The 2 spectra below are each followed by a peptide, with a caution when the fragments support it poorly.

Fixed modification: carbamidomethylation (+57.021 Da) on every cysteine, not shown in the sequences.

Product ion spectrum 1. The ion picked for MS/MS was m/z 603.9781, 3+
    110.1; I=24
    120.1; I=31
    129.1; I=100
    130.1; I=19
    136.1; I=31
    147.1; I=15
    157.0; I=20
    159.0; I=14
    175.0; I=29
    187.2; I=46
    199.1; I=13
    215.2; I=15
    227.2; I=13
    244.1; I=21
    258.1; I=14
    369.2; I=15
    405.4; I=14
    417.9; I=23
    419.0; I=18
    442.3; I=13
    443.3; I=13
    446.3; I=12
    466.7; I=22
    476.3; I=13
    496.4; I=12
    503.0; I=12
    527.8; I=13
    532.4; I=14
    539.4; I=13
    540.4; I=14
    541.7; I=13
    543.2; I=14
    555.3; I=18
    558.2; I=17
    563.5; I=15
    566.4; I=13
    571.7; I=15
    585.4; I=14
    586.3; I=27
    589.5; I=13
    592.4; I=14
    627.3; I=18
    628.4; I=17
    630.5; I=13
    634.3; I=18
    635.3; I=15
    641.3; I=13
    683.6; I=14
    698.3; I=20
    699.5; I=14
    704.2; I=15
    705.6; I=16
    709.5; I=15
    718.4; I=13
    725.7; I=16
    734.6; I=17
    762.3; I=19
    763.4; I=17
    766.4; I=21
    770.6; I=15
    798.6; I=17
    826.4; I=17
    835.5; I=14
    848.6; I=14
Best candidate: TLKDAVKEVQASM(ox)MSR (0.55); or TLKDAVKEVQASMM(ox)SR (0.45)
Identified fragments (best match): y5 = 627.3, y6 = 698.3, y7 = 826.4, y9^2 = 527.8, y11^2 = 641.3, y13^2 = 734.6, y14^2 = 798.6, b2 = 215.2, b8^2 = 443.3, b13^2 = 709.5, y2-H2O = 244.1, a2 = 187.2

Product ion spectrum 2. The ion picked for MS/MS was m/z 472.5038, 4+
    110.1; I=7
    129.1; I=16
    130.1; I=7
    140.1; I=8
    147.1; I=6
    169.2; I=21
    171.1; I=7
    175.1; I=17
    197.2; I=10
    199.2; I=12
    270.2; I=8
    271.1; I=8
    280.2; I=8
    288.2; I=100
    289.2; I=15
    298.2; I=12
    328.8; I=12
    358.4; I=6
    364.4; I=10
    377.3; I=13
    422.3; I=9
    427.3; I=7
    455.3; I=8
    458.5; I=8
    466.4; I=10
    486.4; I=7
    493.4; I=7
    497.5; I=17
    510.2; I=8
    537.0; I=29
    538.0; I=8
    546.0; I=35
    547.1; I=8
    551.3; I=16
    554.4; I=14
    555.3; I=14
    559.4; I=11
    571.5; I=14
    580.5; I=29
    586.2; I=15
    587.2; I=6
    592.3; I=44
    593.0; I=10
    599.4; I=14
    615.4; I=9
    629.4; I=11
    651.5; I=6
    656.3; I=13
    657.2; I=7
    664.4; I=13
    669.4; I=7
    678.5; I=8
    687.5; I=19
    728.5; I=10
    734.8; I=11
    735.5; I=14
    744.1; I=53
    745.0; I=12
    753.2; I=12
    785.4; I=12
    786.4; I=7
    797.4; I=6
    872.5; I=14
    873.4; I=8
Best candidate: LLRSEESSSRLPEDIR (0.99)
Calculated monoisotopic mass: 1885.9858 Da | Precursor error: +0.2 ppm | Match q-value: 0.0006 | Residues whose order the peaks leave open: L2-R3, S4-E5, S9-L11, E13-D14
Identified fragments: y1 = 175.1, y2 = 288.2, y5 = 629.4, y8^2 = 493.4, y9^2 = 537.0, y9^3 = 358.4, y10^2 = 580.5, y13^2 = 753.2, y15^3 = 592.3, b5 = 599.4, b6 = 728.5, b12^2 = 678.5, y2-H2O = 270.2, y13-H2O^2 = 744.1, b7-H2O = 797.4, b9-H2O^2 = 486.4, b12-H2O^2 = 669.4, a2 = 199.2

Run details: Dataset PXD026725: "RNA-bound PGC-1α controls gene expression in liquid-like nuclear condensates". Species sampled: Mus musculus. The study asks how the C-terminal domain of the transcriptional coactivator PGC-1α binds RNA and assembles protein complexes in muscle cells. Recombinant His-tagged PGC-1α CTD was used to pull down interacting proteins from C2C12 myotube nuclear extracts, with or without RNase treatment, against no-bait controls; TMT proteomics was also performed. The enzyme used for digestion was trypsin. Fragments were measured at unit resolution, so match them within 0.5 m/z.